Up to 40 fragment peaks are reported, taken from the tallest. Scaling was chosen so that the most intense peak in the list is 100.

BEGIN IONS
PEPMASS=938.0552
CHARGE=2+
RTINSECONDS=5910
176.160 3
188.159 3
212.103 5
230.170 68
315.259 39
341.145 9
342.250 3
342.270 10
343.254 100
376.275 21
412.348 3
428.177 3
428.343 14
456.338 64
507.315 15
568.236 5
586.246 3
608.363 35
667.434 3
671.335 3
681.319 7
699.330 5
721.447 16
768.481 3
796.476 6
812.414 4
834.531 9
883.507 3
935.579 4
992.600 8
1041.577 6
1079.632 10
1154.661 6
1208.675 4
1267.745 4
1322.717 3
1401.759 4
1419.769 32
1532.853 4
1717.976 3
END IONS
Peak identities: 212.103 -> PN internal, 230.170 -> whole tag, 315.259 -> a(1), 341.145 -> PNE internal, 343.254 -> b(1), 376.275 -> y(1), 428.177 -> PNES internal, 428.343 -> a(2), 456.338 -> b(2), 507.315 -> y(2), 586.246 -> PNESGT internal, 608.363 -> y(3), 667.434 -> b(4), 721.447 -> y(4), 768.481 -> a(5), 796.476 -> b(5), 834.531 -> y(5), 883.507 -> b(6), 935.579 -> y(6), 992.600 -> y(7), 1041.577 -> b(8), 1079.632 -> y(8), 1154.661 -> b(9), 1208.675 -> y(9), 1267.745 -> b(10), 1322.717 -> y(10), 1401.759 -> y(11)-H2O, 1419.769 -> y(11), 1532.853 -> y(12)
Proposed sequence: (+229.16)-IIPNESGTLITMK(+229.16)
Probability correct: 99%
PTMs: a TMT 6/10/11-plex tag on the N-terminus and a TMT 6/10/11-plex tag on K13; Molecular formula: C78[13C]8H149N17[15N]2O24S; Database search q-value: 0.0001; Precursor neutral mass: 1874.096 Da

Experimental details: Taxonomy: Drosophila melanogaster. For digestion, trypsin was used. The fragmentation method was HCD, and the measurements were made on Orbitrap Fusion.